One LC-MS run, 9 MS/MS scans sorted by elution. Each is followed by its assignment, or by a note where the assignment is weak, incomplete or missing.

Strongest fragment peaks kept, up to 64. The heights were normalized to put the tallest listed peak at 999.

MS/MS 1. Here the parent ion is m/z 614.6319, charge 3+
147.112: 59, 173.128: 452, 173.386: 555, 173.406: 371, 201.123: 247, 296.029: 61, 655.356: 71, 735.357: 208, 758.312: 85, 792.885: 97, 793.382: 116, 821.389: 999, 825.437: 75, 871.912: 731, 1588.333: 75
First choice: VTGN[Deamidated]C[Carbamidomethyl]TQHQAEVANAIK
Reliability: 0.80
Annotation:
147.112: 59 <y(1)+>, 173.128: 452 <a(2)+>, 173.386: 555 <?>, 173.406: 371 <?>, 201.123: 247 <b(2)+>, 296.029: 61 <?>, 655.356: 71 <y(12)++>, 735.357: 208 <y(13)++>, 758.312: 85 <?>, 792.885: 97 <y(14)++>, 793.382: 116 <y(14)++ M+1>, 821.389: 999 <y(15)++>, 825.437: 75 <?>, 871.912: 731 <y(16)++>, 1588.333: 75 <?>

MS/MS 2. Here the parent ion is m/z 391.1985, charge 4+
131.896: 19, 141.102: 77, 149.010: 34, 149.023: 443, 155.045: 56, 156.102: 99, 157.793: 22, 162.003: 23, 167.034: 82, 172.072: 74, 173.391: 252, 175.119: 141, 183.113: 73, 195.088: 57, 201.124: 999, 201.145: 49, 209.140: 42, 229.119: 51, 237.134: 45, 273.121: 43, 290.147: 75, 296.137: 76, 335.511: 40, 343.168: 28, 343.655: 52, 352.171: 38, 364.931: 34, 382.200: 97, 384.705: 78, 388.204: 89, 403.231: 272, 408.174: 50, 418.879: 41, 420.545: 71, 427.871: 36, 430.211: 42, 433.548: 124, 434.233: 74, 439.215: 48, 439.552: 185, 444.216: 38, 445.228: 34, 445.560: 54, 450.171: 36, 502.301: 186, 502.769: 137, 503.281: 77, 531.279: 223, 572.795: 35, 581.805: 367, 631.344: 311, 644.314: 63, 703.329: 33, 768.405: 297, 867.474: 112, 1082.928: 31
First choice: DIGNTGHVHEVLDR
Reliability: 0.99
Calculated monoisotopic mass: 1560.7645 Da; Bond coverage: 11 of 13; Protein: dTDP-glucose 4,6-dehydratase (rffG1, A0A0D8FY04); Peptide ends: one end was not made by the enzyme
Annotation:
131.896: 19 <?>, 141.102: 77 <?>, 149.010: 34 <?>, 149.023: 443 <?>, 155.045: 56 <?>, 156.102: 99 <?>, 157.793: 22 <?>, 162.003: 23 <?>, 167.034: 82 <?>, 172.072: 74 <internal GN>, 173.391: 252 <?>, 175.119: 141 <y(1)+>, 183.113: 73 <?>, 195.088: 57 <internal GH>, 201.124: 999 <a(2)+>, 201.145: 49 <?>, 209.140: 42 <internal HV-CO>, 229.119: 51 <b(2)+>, 237.134: 45 <internal HV>, 273.121: 43 <y(2)-NH3+>, 290.147: 75 <y(2)+>, 296.137: 76 <internal TGH>, 335.511: 40 <y(8)+++>, 343.168: 28 <?>, 343.655: 52 <?>, 352.171: 38 <?>, 364.931: 34 <?>, 382.200: 97 <?>, 384.705: 78 <y(6)++>, 388.204: 89 <y(10)+++>, 403.231: 272 <y(3)+>, 408.174: 50 <?>, 418.879: 41 <?>, 420.545: 71 <?>, 427.871: 36 <?>, 430.211: 42 <?>, 433.548: 124 <?>, 434.233: 74 <y(7)++>, 439.215: 48 <?>, 439.552: 185 <?>, 444.216: 38 <?>, 445.228: 34 <y(12)+++>, 445.560: 54 <y(12)+++ M+1>, 450.171: 36 <?>, 502.301: 186 <y(4)+>, 502.769: 137 <y(8)++>, 503.281: 77 <?>, 531.279: 223 <y(9)++>, 572.795: 35 <y(10)-H2O++>, 581.805: 367 <y(10)++>, 631.344: 311 <y(5)+>, 644.314: 63 <?>, 703.329: 33 <?>, 768.405: 297 <y(6)+>, 867.474: 112 <y(7)+>, 1082.928: 31 <?>

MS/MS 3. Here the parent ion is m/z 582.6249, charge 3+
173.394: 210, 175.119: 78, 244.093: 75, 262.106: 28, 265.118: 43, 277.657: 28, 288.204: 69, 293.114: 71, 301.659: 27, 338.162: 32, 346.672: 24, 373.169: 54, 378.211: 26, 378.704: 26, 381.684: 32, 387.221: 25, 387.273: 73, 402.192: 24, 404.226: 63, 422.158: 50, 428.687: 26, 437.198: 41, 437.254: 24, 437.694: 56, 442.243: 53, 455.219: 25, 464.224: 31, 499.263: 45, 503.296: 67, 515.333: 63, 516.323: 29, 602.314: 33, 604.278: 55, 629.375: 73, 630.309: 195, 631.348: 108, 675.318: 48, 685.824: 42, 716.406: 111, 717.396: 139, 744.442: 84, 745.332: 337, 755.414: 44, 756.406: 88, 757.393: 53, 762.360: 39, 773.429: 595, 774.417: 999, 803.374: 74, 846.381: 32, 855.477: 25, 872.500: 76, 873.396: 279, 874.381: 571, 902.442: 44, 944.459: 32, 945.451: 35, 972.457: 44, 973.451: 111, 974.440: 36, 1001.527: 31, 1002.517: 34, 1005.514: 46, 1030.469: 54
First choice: GRVEGMDQ[Deamidated]VGSNQVIR
Reliability: 0.99
Calculated monoisotopic mass: 1744.8526 Da; Bond coverage: 12 of 15; Protein: Elongation factor G (fusA2, A0A0D8FXL9)
Annotation:
173.394: 210 <?>, 175.119: 78 <y(1)+>, 244.093: 75 <?>, 262.106: 28 <?>, 265.118: 43 <?>, 277.657: 28 <?>, 288.204: 69 <y(2)+>, 293.114: 71 <?>, 301.659: 27 <?>, 338.162: 32 <?>, 346.672: 24 <?>, 373.169: 54 <b(7)++>, 378.211: 26 <y(7)-H2O++>, 378.704: 26 <y(7)-NH3++>, 381.684: 32 <?>, 387.221: 25 <y(7)++>, 387.273: 73 <y(3)+>, 402.192: 24 <?>, 404.226: 63 <?>, 422.158: 50 <?>, 428.687: 26 <b(8)-H2O++>, 437.198: 41 <?>, 437.254: 24 <?>, 437.694: 56 <b(8)++>, 442.243: 53 <b(4)+>, 455.219: 25 <?>, 464.224: 31 <?>, 499.263: 45 <b(5)+>, 503.296: 67 <?>, 515.333: 63 <y(4)+>, 516.323: 29 <?>, 602.314: 33 <a(6)+>, 604.278: 55 <?>, 629.375: 73 <y(5)+>, 630.309: 195 <b(6)+>, 631.348: 108 <?>, 675.318: 48 <?>, 685.824: 42 <?>, 716.406: 111 <y(6)+>, 717.396: 139 <?>, 744.442: 84 <?>, 745.332: 337 <b(7)+>, 755.414: 44 <y(7)-H2O+>, 756.406: 88 <y(7)-NH3+>, 757.393: 53 <?>, 762.360: 39 <?>, 773.429: 595 <y(7)+>, 774.417: 999 <?>, 803.374: 74 <?>, 846.381: 32 <a(8)+>, 855.477: 25 <y(8)-NH3+>, 872.500: 76 <y(8)+>, 873.396: 279 <?>, 874.381: 571 <b(8)+>, 902.442: 44 <?>, 944.459: 32 <?>, 945.451: 35 <a(9)+>, 972.457: 44 <?>, 973.451: 111 <b(9)+>, 974.440: 36 <?>, 1001.527: 31 <?>, 1002.517: 34 <?>, 1005.514: 46 <?>, 1030.469: 54 <b(10)+>

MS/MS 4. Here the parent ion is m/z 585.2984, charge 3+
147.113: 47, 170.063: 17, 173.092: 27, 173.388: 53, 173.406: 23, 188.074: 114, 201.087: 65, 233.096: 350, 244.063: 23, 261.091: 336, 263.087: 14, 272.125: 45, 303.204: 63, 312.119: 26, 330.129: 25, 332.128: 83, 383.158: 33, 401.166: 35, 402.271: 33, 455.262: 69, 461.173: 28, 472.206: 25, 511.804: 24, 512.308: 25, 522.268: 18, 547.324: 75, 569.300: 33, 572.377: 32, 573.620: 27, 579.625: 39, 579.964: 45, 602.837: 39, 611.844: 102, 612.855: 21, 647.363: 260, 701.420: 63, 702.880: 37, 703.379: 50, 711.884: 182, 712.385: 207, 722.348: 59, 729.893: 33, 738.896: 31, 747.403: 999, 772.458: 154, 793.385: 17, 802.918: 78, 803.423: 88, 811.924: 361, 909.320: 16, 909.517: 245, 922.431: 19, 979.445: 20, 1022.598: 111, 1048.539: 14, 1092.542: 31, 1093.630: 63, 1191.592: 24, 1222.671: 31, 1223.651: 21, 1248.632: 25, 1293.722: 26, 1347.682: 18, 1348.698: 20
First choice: MQ[Deamidated]AEAEALHAEGIVGVK
Reliability: 0.99
Calculated monoisotopic mass: 1752.8716 Da; Bond coverage: 14 of 16; Protein: Heavy metal-binding domain-containing protein (FEAC_28580, A0A0D8FQK1)
Annotation:
147.113: 47 <y(1)+>, 170.063: 17 <?>, 173.092: 27 <internal Q[Deamidated]A-CO>, 173.388: 53 <?>, 173.406: 23 <?>, 188.074: 114 <?>, 201.087: 65 <internal Q[Deamidated]A>, 233.096: 350 <a(2)+>, 244.063: 23 <b(2)-NH3+>, 261.091: 336 <b(2)+>, 263.087: 14 <?>, 272.125: 45 <internal AEA>, 303.204: 63 <y(3)+>, 312.119: 26 <internal Q[Deamidated]AE-H2O>, 330.129: 25 <internal Q[Deamidated]AE>, 332.128: 83 <b(3)+>, 383.158: 33 <?>, 401.166: 35 <internal Q[Deamidated]AEA>, 402.271: 33 <y(4)+>, 455.262: 69 <y(9)++>, 461.173: 28 <b(4)+>, 472.206: 25 <?>, 511.804: 24 <y(10)++>, 512.308: 25 <y(10)++ M+1>, 522.268: 18 <?>, 547.324: 75 <y(11)++>, 569.300: 33 <?>, 572.377: 32 <y(6)+>, 573.620: 27 <?>, 579.625: 39 <parent-NH3+++>, 579.964: 45 <parent-NH3+++ M+1>, 602.837: 39 <y(12)-H2O++>, 611.844: 102 <y(12)++>, 612.855: 21 <?>, 647.363: 260 <y(13)++>, 701.420: 63 <y(7)+>, 702.880: 37 <y(14)-H2O++>, 703.379: 50 <y(14)-H2O++ M+1>, 711.884: 182 <y(14)++>, 712.385: 207 <y(14)++ M+1>, 722.348: 59 <?>, 729.893: 33 <?>, 738.896: 31 <y(15)-NH3++>, 747.403: 999 <y(15)++>, 772.458: 154 <y(8)+>, 793.385: 17 <?>, 802.918: 78 <y(16)-H2O++>, 803.423: 88 <y(16)-H2O++ M+1>, 811.924: 361 <y(16)++>, 909.320: 16 <?>, 909.517: 245 <y(9)+>, 922.431: 19 <?>, 979.445: 20 <?>, 1022.598: 111 <y(10)+>, 1048.539: 14 <?>, 1092.542: 31 <?>, 1093.630: 63 <y(11)+>, 1191.592: 24 <?>, 1222.671: 31 <y(12)+>, 1223.651: 21 <?>, 1248.632: 25 <?>, 1293.722: 26 <y(13)+>, 1347.682: 18 <?>, 1348.698: 20 <?>

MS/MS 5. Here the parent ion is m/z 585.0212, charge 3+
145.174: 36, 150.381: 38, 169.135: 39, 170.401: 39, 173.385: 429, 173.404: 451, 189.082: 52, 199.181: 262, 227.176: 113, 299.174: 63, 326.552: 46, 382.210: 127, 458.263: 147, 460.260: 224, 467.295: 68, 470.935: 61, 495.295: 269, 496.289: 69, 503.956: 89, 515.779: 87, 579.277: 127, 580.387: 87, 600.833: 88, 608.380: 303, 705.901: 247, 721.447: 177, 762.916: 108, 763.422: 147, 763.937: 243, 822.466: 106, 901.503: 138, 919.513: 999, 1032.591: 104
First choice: LLPVGQILPTSTSVSLK
Reliability: 0.90
Calculated monoisotopic mass: 1752.0397 Da; Bond coverage: 5 of 16; Protein: Leucine-specific-binding protein (livK, A0A0D8FQH3); Peptide ends: one end was not made by the enzyme
Annotation:
145.174: 36 <?>, 150.381: 38 <?>, 169.135: 39 <?>, 170.401: 39 <?>, 173.385: 429 <?>, 173.404: 451 <?>, 189.082: 52 <?>, 199.181: 262 <a(2)+>, 227.176: 113 <b(2)+>, 299.174: 63 <internal GQI>, 326.552: 46 <?>, 382.210: 127 <internal PVGQ>, 458.263: 147 <?>, 460.260: 224 <y(9)++>, 467.295: 68 <?>, 470.935: 61 <?>, 495.295: 269 <internal PVGQI>, 496.289: 69 <?>, 503.956: 89 <?>, 515.779: 87 <?>, 579.277: 127 <?>, 580.387: 87 <a(6)+>, 600.833: 88 <?>, 608.380: 303 <b(6)+>, 705.901: 247 <?>, 721.447: 177 <b(7)+>, 762.916: 108 <?>, 763.422: 147 <?>, 763.937: 243 <y(15)++>, 822.466: 106 <y(8)+>, 901.503: 138 <y(9)-H2O+>, 919.513: 999 <y(9)+>, 1032.591: 104 <y(10)+>

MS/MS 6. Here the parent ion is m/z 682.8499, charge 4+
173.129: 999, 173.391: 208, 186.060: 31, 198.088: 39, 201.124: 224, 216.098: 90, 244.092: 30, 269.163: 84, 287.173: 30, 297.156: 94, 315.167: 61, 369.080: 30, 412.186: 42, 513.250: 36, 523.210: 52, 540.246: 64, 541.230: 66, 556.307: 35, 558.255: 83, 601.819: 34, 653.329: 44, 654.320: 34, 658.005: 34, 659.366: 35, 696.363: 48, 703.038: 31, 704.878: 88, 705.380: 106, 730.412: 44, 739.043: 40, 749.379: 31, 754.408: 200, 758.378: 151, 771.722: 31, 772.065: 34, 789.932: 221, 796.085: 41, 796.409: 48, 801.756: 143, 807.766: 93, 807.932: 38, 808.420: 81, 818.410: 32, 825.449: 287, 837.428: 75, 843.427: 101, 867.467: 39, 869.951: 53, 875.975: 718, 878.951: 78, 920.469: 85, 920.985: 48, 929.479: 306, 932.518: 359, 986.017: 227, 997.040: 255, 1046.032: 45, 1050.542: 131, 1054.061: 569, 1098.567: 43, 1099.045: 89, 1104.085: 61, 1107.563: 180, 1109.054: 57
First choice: SIGGTVNEITAAVC[Carbamidomethyl]VLTHNKP[Oxidation]GSVC[Carbamidomethyl]K
Reliability: 0.35
Annotation:
173.129: 999 <a(2)+>, 173.391: 208 <?>, 186.060: 31 <?>, 198.088: 39 <internal GGT-H2O>, 201.124: 224 <b(2)+>, 216.098: 90 <internal GGT>, 244.092: 30 <?>, 269.163: 84 <?>, 287.173: 30 <a(4)+>, 297.156: 94 <b(4)-H2O+>, 315.167: 61 <b(4)+>, 369.080: 30 <?>, 412.186: 42 <?>, 513.250: 36 <y(9)-NH3++>, 523.210: 52 <?>, 540.246: 64 <?>, 541.230: 66 <?>, 556.307: 35 <?>, 558.255: 83 <?>, 601.819: 34 <?>, 653.329: 44 <?>, 654.320: 34 <?>, 658.005: 34 <?>, 659.366: 35 <?>, 696.363: 48 <?>, 703.038: 31 <?>, 704.878: 88 <?>, 705.380: 106 <?>, 730.412: 44 <?>, 739.043: 40 <?>, 749.379: 31 <y(13)-H2O++>, 754.408: 200 <?>, 758.378: 151 <b(8)+>, 771.722: 31 <y(21)+++>, 772.065: 34 <?>, 789.932: 221 <?>, 796.085: 41 <?>, 796.409: 48 <?>, 801.756: 143 <?>, 807.766: 93 <?>, 807.932: 38 <?>, 808.420: 81 <?>, 818.410: 32 <?>, 825.449: 287 <?>, 837.428: 75 <?>, 843.427: 101 <y(15)++>, 867.467: 39 <?>, 869.951: 53 <y(16)-H2O++>, 875.975: 718 <?>, 878.951: 78 <y(16)++>, 920.469: 85 <y(17)-H2O++>, 920.985: 48 <?>, 929.479: 306 <y(17)++>, 932.518: 359 <?>, 986.017: 227 <y(18)++>, 997.040: 255 <?>, 1046.032: 45 <?>, 1050.542: 131 <y(19)++>, 1054.061: 569 <?>, 1098.567: 43 <y(20)-H2O++>, 1099.045: 89 <y(20)-NH3++>, 1104.085: 61 <?>, 1107.563: 180 <y(20)++>, 1109.054: 57 <?>

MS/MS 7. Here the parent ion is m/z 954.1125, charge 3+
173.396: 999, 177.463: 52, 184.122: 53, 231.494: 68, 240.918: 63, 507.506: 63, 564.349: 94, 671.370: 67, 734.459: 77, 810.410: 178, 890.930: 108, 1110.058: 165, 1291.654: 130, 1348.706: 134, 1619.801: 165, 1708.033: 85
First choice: SQSTMFSVGGVC[Carbamidomethyl]PSSGPC[Carbamidomethyl]NWGIILYR
Reliability: 0.60
Annotation:
173.396: 999 <?>, 177.463: 52 <?>, 184.122: 53 <?>, 231.494: 68 <?>, 240.918: 63 <?>, 507.506: 63 <?>, 564.349: 94 <y(4)+>, 671.370: 67 <?>, 734.459: 77 <y(6)+>, 810.410: 178 <y(14)++>, 890.930: 108 <?>, 1110.058: 165 <?>, 1291.654: 130 <y(10)+>, 1348.706: 134 <y(11)+>, 1619.801: 165 <y(14)+>, 1708.033: 85 <?>

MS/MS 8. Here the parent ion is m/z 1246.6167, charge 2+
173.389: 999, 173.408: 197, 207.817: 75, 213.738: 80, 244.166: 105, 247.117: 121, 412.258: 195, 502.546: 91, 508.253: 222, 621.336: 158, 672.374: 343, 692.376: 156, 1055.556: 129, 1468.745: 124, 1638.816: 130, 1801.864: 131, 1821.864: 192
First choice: VAQ[Deamidated]HAIAYFEDWFQIPYPAPK
Reliability: 0.80
Annotation:
173.389: 999 <?>, 173.408: 197 <?>, 207.817: 75 <?>, 213.738: 80 <?>, 244.166: 105 <y(2)+>, 247.117: 121 <?>, 412.258: 195 <y(4)+>, 502.546: 91 <?>, 508.253: 222 <b(5)+>, 621.336: 158 <b(6)+>, 672.374: 343 <y(6)+>, 692.376: 156 <b(7)+>, 1055.556: 129 <?>, 1468.745: 124 <?>, 1638.816: 130 <?>, 1801.864: 131 <?>, 1821.864: 192 <?>

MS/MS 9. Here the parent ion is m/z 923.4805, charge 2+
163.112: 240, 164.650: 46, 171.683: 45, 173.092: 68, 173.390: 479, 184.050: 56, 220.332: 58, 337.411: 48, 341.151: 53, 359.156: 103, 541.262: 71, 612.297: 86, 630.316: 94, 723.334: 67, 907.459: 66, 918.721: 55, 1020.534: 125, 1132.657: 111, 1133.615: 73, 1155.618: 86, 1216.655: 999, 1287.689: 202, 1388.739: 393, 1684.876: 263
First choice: TAADVTAPVLLAAW[Oxidation]AM[Oxidation]GR
Reliability: 0.35
Annotation:
163.112: 240 <?>, 164.650: 46 <?>, 171.683: 45 <?>, 173.092: 68 <b(2)+>, 173.390: 479 <?>, 184.050: 56 <?>, 220.332: 58 <?>, 337.411: 48 <?>, 341.151: 53 <b(4)-H2O+>, 359.156: 103 <b(4)+>, 541.262: 71 <b(6)-H2O+>, 612.297: 86 <b(7)-H2O+>, 630.316: 94 <b(7)+>, 723.334: 67 <y(6)+>, 907.459: 66 <y(8)+>, 918.721: 55 <?>, 1020.534: 125 <y(9)+>, 1132.657: 111 <?>, 1133.615: 73 <?>, 1155.618: 86 <?>, 1216.655: 999 <y(11)+>, 1287.689: 202 <y(12)+>, 1388.739: 393 <y(13)+>, 1684.876: 263 <?>

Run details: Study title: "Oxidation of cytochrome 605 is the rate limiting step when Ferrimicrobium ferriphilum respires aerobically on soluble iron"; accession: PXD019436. This one is from Ferrimicrobium acidiphilum DSM 19497. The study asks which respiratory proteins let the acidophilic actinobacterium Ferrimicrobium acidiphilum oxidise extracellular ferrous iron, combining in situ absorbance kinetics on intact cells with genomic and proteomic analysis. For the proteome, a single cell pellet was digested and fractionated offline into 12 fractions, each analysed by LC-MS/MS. Experimental condition: run type: fraction series; strain: DSM 19497; material: cells; fraction: basic reverse phase fraction 05. The protease here was trypsin. Fragment spectra were generated by HCD and measured on Orbitrap Fusion.